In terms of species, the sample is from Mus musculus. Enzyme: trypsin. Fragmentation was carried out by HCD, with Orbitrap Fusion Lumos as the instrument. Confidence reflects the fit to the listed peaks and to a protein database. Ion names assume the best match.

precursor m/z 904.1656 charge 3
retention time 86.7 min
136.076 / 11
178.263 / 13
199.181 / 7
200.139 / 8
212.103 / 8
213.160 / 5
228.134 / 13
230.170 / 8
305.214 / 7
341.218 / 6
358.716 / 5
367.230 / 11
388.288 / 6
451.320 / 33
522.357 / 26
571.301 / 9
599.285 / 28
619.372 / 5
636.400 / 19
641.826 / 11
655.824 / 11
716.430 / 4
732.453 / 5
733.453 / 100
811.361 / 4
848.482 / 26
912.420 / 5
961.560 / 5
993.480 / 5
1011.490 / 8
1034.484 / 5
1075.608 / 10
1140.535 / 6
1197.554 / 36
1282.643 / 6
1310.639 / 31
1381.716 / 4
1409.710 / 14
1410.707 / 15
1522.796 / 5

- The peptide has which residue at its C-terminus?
  K, that is, lysine.

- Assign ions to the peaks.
  451.320	y(1)
522.357	y(2)
636.400	y(3)
733.453	y(4)
367.230	y(4)^2
848.482	y(5)
961.560	y(6)
1075.608	y(7)
912.420	b(8)
1011.490	b(9)
1140.535	b(10)
1197.554	b(11)
1310.639	b(12)
655.824	b(12)^2
1409.710	b(13)
1522.796	b(14)
619.372	y(3)-NH3
716.430	y(4)-NH3
358.716	y(4)-NH3^2
993.480	b(9)-H2O
1282.643	a(12)
1381.716	a(13)
200.139	internal-LN-CO
212.103	internal-PN
213.160	internal-LV
228.134	internal-LN
341.218	internal-LIN
136.076	imm Y
305.214	tag ion
1410.707	b(13) M+1

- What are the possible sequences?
  YALNHPDTVEGLVLINIDPNAK(+304.21) [0.99]

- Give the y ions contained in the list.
  y1, y2, y3, y4, y5, y6 and y7.